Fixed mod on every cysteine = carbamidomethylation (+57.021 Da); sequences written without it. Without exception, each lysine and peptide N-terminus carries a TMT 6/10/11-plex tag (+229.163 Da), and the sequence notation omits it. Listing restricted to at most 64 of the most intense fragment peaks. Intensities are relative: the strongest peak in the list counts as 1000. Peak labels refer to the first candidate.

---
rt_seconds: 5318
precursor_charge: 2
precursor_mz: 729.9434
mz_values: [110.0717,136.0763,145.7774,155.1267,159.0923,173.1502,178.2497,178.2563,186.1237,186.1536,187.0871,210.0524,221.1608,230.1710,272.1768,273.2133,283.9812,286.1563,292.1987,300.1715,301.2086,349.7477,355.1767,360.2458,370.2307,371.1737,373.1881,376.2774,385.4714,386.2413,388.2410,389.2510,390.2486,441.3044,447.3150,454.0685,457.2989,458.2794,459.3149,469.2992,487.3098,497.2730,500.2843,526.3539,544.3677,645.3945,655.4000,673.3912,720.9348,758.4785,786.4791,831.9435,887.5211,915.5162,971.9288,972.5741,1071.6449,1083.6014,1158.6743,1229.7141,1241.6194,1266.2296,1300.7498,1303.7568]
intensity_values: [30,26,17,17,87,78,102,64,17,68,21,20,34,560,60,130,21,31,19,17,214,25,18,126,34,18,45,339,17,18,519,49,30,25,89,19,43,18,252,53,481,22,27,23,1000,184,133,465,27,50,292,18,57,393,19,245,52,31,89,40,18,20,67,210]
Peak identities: Imm-W at 159.0923 | intact tag at 230.1710 | int. WI-CO at 272.1768 | a1+ at 273.2133 | int. VW at 286.1563 | int. WI at 300.1715 | b1+ at 301.2086 | int. SVW-H2O at 355.1767 | a2+ at 360.2458 | b2-H2O+ at 370.2307 | int. SVW at 373.1881 | y1+ at 376.2774 | b2+ at 388.2410 | y2+ at 447.3150 | a3+ at 459.3149 | b3-H2O+ at 469.2992 | b3+ at 487.3098 | y3-H2O+ at 526.3539 | y3+ at 544.3677 | a4+ at 645.3945 | y4-H2O+ at 655.4000 | b4+ at 673.3912 | precursor-H2O++ at 720.9348 | a5+ at 758.4785 | b5+ at 786.4791 | a6+ at 887.5211 | b6+ at 915.5162 | y6+ at 972.5741 | y7+ at 1071.6449 | b8+ at 1083.6014 | y8+ at 1158.6743
Peptide call: ASVWIEPAK - 99%
Modifications: only the fixed ones
Molecular formula: C63[13C]8H113N13[15N]2O17
Error: +5.1 ppm
Intensity explained: 83%
Bonds covered: 8 of 8
Source protein: Uncharacterized protein (Dhaf_0247, B8G0P6)
Position in protein: 46-54

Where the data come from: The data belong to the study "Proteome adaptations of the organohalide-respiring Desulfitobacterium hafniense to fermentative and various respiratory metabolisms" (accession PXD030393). The sample analysed here came from Desulfitobacterium hafniense DCB-2. Conditions of this sample: strain: DCB-2; material: cells; extract: OFF-Gel peptide fraction; fraction: 04. The peptides come from proteins digested with trypsin. Peptides were fragmented with HCD and the spectra were recorded on Orbitrap Fusion Lumos.